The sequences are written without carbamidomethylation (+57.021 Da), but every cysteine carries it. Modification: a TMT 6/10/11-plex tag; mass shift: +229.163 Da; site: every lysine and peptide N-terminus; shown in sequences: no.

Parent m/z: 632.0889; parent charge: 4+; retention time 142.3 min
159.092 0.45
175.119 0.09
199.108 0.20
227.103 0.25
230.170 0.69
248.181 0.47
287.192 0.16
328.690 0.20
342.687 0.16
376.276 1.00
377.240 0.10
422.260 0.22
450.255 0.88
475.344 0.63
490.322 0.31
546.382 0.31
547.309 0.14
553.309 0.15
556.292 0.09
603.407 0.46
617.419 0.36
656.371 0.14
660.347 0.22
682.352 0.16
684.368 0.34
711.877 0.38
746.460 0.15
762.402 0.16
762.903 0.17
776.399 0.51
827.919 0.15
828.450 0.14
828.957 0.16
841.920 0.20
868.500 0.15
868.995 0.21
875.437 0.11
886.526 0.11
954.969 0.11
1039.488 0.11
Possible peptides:
#1 GYPHWPARIDEMPEAAVK (0.99)
Modified residues: only the fixed ones
Monoisotopic mass: 2524.3302 Da
Precursor mass error: -1.5 ppm
Matched intensity: 74%
Cleavages seen: 13 of 17
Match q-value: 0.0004
Source protein: Hepatoma-derived growth factor (HDGF, P51858)
Residues: 22-39
Species: Homo sapiens
Precursor neutral mass: 2524.326 Da
Interpreted peaks:
ion	m/z
y1	376.276
y2	475.344
y3	546.382
y4	617.419
y5	746.460
y6^2+	422.260
y13^2+	828.450
y15^3+	660.347
b1	287.192
b2	450.255
b3	547.309
b4	684.368
b4^2+	342.687
b10^2+	711.877
b11^2+	776.399
b12^2+	841.920
b14^2+	954.969
a4	656.371
int. PE-CO	199.108
int. PE	227.103
int. PARID	553.309
int. PARIDE	682.352
imm W	159.092
intact tag	230.170
y13^2+ iso1	828.957

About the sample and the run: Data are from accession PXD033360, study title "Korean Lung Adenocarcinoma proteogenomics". The sample analysed here came from Homo sapiens. The sample: material: lung tissue; clinical group: never-smoker lung adenocarcinoma without EGFR or ALK alteration; extract: tryptic peptides, high-pH reversed-phase fraction, global proteome; fraction: 20. Digestion of the proteins employed trypsin. Spectra were acquired by HCD fragmentation; the instrument was Q Exactive.